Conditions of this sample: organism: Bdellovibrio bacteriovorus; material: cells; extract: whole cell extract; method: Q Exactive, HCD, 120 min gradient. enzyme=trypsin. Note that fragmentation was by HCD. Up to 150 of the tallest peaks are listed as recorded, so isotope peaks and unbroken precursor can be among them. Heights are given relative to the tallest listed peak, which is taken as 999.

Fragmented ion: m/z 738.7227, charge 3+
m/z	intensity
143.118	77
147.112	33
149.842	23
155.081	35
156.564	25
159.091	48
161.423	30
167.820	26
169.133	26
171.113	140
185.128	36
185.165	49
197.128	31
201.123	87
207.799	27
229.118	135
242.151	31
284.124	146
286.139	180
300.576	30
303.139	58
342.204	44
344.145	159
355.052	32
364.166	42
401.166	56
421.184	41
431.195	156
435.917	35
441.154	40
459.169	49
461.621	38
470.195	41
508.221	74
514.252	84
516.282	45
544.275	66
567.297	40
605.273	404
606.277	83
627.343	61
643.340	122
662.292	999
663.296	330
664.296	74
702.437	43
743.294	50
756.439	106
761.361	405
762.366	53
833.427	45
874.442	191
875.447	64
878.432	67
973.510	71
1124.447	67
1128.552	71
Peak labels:
- 147.11: y1 +K
- 364.17: y3 +C[+57.0215]G
- 421.18: y4 +G
- 508.22: y5 +S
- 605.27: y6 +P
- 303.14: y6^2
- 662.29: y7 +G
- 761.36: y8 +V
- 874.44: y9 +L
- 973.51: y10 +V
- 171.11: b2 +GI
- 286.14: b3 +D
- 514.25: b5 +LD
- 627.34: b6 +I
- 1128.55: b11
- 143.12: a2
- 155.08: internal PG
- 185.13: internal IA
- 201.12: internal ID-CO
- 229.12: internal ID
- 284.12: internal PGE
- 342.20: internal IDL
- 344.15: internal DLD
- 431.20: internal PGEF
- 459.17: internal PSGC[+57.0215]G
- 544.28: internal PGEFL
- 643.34: internal PGEFLV
- 606.28: y6+i
- 663.30: y7+i
- 664.30: y7+2i
- 762.37: y8+i
- 875.45: y9+i
Likeliest peptide: GIDLDIAPGEFLVLVGPSGC[+57.0215]GK (0.99)
Mass error: +2.7 ppm
Explained intensity: 81%
Bonds covered: 14 of 21
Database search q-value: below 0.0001
Observed mass: 2213.146 Da